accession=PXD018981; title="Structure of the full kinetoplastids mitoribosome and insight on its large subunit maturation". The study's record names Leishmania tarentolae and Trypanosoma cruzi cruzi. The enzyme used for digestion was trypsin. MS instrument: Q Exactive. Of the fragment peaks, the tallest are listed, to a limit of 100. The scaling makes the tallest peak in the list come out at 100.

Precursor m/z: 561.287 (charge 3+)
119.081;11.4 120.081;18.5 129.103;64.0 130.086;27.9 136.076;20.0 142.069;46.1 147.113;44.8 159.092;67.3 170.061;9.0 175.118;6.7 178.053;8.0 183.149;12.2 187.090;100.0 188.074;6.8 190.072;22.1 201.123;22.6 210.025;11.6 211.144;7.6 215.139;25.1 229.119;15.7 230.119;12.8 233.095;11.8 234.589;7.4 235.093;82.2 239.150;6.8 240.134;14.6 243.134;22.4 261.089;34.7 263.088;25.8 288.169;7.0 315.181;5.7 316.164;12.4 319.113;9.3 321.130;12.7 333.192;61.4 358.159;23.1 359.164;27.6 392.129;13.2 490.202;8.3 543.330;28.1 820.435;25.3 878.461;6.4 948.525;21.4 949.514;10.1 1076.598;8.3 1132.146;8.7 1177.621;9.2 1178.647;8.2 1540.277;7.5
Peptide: MMELTQKYNPLWK (confidence 99%)
PTMs: none
Molecular formula: C77H120N18O20S2
Monoisotopic mass: 1680.8368 Da
Bond coverage: 8 of 12
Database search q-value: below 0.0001
Protein match: Uncharacterized protein (LtaPh_2900400, A0A640KKK9)
Residues: 268-280
Species: Leishmania tarentolae
Observed mass: 1680.839 Da
Stretches of unproven order: L4-T5, Y8-N9, P10-L11
Assigned peaks: 129.103 = y(1)-H2O, 130.086 = y(1)-NH3, 136.076 = imm(Y), 147.113 = y(1), 159.092 = imm(W), 183.149 = internal PL-CO, 211.144 = internal PL, 215.139 = internal LT, 233.095 = internal ME-CO, 235.093 = a(2), 243.134 = internal EL, 261.089 = internal ME, 263.088 = b(2), 315.181 = y(2)-H2O, 316.164 = y(2)-NH3, 333.192 = y(2), 392.129 = b(3), 543.330 = y(4), 820.435 = y(6), 948.525 = y(7), 1076.598 = y(8)